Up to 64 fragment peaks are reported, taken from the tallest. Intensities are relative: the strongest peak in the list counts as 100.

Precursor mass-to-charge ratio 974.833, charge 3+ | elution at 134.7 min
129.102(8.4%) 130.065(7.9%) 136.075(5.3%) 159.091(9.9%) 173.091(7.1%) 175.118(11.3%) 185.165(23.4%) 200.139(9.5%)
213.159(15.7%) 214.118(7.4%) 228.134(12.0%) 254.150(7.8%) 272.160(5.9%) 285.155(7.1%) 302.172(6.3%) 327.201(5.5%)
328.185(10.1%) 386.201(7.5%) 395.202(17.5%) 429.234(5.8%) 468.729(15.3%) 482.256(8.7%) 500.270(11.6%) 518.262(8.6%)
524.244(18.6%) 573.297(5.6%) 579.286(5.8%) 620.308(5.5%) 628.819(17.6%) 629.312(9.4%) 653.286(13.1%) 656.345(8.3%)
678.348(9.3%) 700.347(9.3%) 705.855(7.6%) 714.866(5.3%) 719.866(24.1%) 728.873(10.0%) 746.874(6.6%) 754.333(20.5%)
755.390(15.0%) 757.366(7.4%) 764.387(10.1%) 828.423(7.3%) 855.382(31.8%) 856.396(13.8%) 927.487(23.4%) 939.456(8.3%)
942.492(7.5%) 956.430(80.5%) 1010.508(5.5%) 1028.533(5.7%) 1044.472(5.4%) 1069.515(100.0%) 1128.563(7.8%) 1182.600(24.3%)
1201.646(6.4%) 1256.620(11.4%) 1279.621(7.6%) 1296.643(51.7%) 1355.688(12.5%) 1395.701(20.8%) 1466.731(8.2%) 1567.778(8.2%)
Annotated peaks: [(175.118, "y1+"), (395.202, "y3+"), (524.244, "y4+"), (653.286, "y5+"), (754.333, "y6+"), (855.382, "y7+"), (956.430, "y8+"), (1069.515, "y9+"), (1182.600, "y10+"), (1296.643, "y11+"), (1395.701, "y12+"), (1466.731, "y13+"), (1567.778, "y14+"), (213.159, "b2+"), (328.185, "b3+"), (429.234, "b4+"), (500.270, "b5+"), (700.347, "b7+"), (942.492, "b9+"), (1128.563, "b10+"), (1256.620, "b11+"), (628.819, "b11++"), (1355.688, "b12+"), (678.348, "b12++"), (728.873, "b13++"), (764.387, "b14++"), (927.487, "b17++"), (1279.621, "y11-NH3+"), (482.256, "b5-H2O+"), (620.308, "b11-NH3++"), (719.866, "b13-H2O++"), (755.390, "b14-H2O++"), (185.165, "a2+"), (173.091, "int(TA)"), (200.139, "int(QV-CO)"), (214.118, "int(VN)"), (228.134, "int(QV)"), (254.150, "int(VTA-H2O)"), (272.160, "int(VTA)"), (285.155, "int(AVN)"), (327.201, "int(VNI)"), (386.201, "int(TAVN)"), (136.075, "immonium Y"), (159.091, "immonium W")]
Top hit: VLDTAAEKNWQVTAVNILTTTEEGYR, near certain, 99%
Modifications: none
Formula: C128H204N34O44
Explained intensity: 83%
Bond coverage: 21 of 25
Source protein: Glutamate receptor 1 (Gria1, P23818)
Position in protein: 161-186
Measured neutral mass: 2921.477 Da
Order not fixed by the main ion series: V1-L2, A6-E7, K8-N9, G24-Y25

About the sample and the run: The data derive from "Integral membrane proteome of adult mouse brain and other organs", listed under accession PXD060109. The sample derives from Mus musculus. enzyme=trypsin.